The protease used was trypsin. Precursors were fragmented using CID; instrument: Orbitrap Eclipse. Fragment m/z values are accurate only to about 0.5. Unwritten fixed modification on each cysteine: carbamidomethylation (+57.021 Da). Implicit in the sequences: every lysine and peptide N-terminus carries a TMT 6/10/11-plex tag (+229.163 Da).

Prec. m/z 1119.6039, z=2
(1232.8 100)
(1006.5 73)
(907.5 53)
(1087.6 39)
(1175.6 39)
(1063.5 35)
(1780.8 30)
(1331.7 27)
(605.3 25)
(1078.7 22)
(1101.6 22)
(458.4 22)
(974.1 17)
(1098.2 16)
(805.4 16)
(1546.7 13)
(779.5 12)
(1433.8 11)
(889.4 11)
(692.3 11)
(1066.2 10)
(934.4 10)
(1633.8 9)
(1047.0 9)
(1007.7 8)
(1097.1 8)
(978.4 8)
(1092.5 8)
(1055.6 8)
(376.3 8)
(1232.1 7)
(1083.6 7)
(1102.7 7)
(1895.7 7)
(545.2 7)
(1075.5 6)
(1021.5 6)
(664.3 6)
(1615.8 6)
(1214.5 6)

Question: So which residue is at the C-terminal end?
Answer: Lysine (K).

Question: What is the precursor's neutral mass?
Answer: With 1.00728 as the proton mass, (m/z − 1.00728) × 2 = 2237.193 Da.

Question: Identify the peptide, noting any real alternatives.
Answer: LDSFSQVGPGSETVTQK [very high, 99%]

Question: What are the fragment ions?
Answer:
1232.8,y10+
1006.5,b7+
907.5,b6+
1175.6,y9+
1063.5,b8+
1780.8,y15+
1331.7,y11+
605.3,y3+
1078.7,y8+
458.4,b2+
805.4,y5+
1546.7,y13+
779.5,b5+
1433.8,b12+
889.4,b6-H2O+
692.3,b4+
934.4,y6+
1633.8,b14+
978.4,a7+
376.3,y1+
1895.7,y16+
545.2,b3+
1021.5,y7+
664.3,a4+
1615.8,b14-H2O+
1214.5,y10-H2O+

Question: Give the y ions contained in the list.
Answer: y1, y3, y5, y6, y7, y8, y9, y10, y11, y13, y15 and y16.